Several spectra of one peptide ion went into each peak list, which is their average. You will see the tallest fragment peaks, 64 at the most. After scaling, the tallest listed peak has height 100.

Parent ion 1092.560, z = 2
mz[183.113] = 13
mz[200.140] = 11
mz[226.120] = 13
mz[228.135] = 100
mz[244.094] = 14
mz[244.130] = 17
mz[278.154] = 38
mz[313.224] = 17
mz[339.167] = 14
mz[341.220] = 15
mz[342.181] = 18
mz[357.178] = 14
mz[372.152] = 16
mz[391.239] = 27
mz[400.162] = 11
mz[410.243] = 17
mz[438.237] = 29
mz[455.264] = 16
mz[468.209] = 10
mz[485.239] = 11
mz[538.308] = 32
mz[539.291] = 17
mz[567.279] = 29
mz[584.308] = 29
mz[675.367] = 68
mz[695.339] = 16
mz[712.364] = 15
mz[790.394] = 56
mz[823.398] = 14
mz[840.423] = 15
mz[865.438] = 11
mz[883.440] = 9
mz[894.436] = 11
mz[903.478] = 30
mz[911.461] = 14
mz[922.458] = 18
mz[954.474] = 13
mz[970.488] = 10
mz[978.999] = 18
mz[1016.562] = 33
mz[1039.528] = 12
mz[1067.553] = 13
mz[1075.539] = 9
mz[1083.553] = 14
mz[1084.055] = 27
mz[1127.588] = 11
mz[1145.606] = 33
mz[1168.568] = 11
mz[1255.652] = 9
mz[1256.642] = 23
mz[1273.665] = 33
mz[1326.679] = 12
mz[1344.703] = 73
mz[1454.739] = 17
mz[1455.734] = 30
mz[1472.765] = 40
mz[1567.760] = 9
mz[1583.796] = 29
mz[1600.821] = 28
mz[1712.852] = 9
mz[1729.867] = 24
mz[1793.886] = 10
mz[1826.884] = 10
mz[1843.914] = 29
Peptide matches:
#1 AGVLNEQQAQELIDHFIMK, high
Elemental formula: C96H154N26O30S
Bond coverage: 15 of 18
Source protein: PFL-like enzyme TdcE (tdcE, P42632)
Protein's organism: Escherichia coli
Order not fixed by the main ion series: A1-V3, M18-K19
Assigned peaks: 278.15 y2; 391.24 y3; 538.31 y4; 675.37 y5; 790.39 y6; 903.48 y7; 1016.56 y8; 1145.61 y9; 1273.67 y10; 1344.70 y11; 1472.77 y12; 1600.82 y13; 1729.87 y14; 865.44 y14^2+; 1843.91 y15; 922.46 y15^2+; 979.00 y16^2+; 228.14 b3; 341.22 b4; 455.26 b5; 584.31 b6; 712.36 b7; 840.42 b8; 911.46 b9; 1039.53 b10; 1168.57 b11; 1793.89 b16; 1127.59 y9-H2O; 1255.65 y10-H2O; 1256.64 y10-NH3; 1454.74 y12-H2O; 1455.73 y12-NH3; 1583.80 y13-NH3; 1712.85 y14-NH3; 1826.88 y15-NH3; 970.49 y16-NH3^2+; 438.24 b5-NH3; 567.28 b6-NH3; 695.34 b7-NH3; 823.40 b8-NH3; 894.44 b9-NH3; 200.14 a3; 313.22 a4; 1083.55 prec-H2O^2+; 1084.06 prec-NH3^2+; 244.09 internal NE; 339.17 internal LNE-H2O; 357.18 internal LNE; 372.15 internal NEQ; 400.16 internal DHF; 485.24 internal LNEQ

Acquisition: The sample material stems from Escherichia coli. Peptides were fragmented with HCD.